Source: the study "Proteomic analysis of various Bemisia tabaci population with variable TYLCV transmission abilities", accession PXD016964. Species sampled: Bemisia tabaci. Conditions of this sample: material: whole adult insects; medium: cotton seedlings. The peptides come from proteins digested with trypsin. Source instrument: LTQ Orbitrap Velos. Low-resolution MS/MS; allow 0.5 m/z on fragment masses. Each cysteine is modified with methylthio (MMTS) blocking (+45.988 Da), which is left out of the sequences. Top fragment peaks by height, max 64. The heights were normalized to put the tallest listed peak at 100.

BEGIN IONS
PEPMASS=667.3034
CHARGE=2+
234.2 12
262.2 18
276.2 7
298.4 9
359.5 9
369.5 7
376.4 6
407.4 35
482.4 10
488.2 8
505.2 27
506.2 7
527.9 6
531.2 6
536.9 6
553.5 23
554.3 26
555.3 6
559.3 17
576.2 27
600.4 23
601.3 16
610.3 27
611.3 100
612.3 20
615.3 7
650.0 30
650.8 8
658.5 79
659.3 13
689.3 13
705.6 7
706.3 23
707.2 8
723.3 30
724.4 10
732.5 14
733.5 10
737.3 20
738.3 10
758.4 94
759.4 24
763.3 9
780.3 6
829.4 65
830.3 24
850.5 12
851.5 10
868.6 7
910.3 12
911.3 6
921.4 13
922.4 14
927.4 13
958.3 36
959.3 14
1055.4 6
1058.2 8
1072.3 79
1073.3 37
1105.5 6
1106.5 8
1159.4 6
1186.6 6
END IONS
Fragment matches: 276.2: y2+, 554.3: y4+, 611.3: y5+, 758.4: y6+, 829.4: y7+, 958.3: y8+, 1072.3: y9+, 536.9: y9++, 610.3: y10++, 505.2: b4+, 576.2: b5+, 723.3: b6+, 780.3: b7+, 927.4: b8+, 1159.4: b10+, 1055.4: y9-NH3+, 527.9: y9-H2O++, 488.2: b4-NH3+, 559.3: b5-NH3+, 706.3: b6-NH3+, 763.3: b7-NH3+, 910.3: b8-NH3+, 234.2: a2+, 658.5: precursor-H2O++, 506.2: b4+ 13C, 555.3: y4+ 13C, 612.3: y5+ 13C, 707.2: b6-NH3+ 13C, 724.4: b6+ 13C, 759.4: y6+ 13C, 830.3: y7+ 13C, 911.3: b8-NH3+ 13C, 959.3: y8+ 13C, 1073.3: y9+ 13C
Candidates:
1) NFNEAFGFMTR (0.99)
Mods: none; Formula: C60H84N16O17S; Share of listed intensity explained: 70%; Cleavages seen: 10 of 10; Protein: 4a-hydroxytetrahydrobiopterin dehydratase (BEMITA_LOCUS4308, A0A9P0A6M0); Protein positions: 78-88; Species: Bemisia tabaci; Order not shown by the fragments: none